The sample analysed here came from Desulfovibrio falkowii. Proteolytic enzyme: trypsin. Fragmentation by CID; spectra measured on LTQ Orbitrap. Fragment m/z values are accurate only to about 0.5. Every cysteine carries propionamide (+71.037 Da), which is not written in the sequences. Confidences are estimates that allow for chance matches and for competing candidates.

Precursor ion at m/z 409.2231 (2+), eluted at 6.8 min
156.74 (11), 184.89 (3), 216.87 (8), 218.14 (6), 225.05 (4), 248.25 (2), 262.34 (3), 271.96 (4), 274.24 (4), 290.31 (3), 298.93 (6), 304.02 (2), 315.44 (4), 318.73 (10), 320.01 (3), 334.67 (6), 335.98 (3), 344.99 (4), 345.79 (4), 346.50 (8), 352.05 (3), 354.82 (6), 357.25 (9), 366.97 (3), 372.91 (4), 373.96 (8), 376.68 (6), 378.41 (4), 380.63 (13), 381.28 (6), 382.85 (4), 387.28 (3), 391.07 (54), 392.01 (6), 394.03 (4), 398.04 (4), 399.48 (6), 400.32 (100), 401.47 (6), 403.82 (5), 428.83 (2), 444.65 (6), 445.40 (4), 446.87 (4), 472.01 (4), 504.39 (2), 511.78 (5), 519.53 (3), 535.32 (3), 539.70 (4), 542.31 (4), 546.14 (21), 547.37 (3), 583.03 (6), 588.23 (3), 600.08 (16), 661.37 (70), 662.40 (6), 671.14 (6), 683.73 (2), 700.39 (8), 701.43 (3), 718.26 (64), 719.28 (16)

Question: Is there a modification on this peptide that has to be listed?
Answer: Negative.

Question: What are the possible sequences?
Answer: VGDTVQAK [99%]

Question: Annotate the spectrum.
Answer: y2 +AK = 218.14, y5 +TVQ = 546.14, y6 +D = 661.37, y7 +G = 718.26, b2 +VG = 156.74, b3 +D = 271.96, b5 +TV = 472.01, b6 +Q = 600.08, b7 +A = 671.14, y7-H2O = 700.39, precursor-H2O++ = 400.32, y6 M+1 = 662.40, y7-H2O M+1 = 701.43, y7 M+1 = 719.28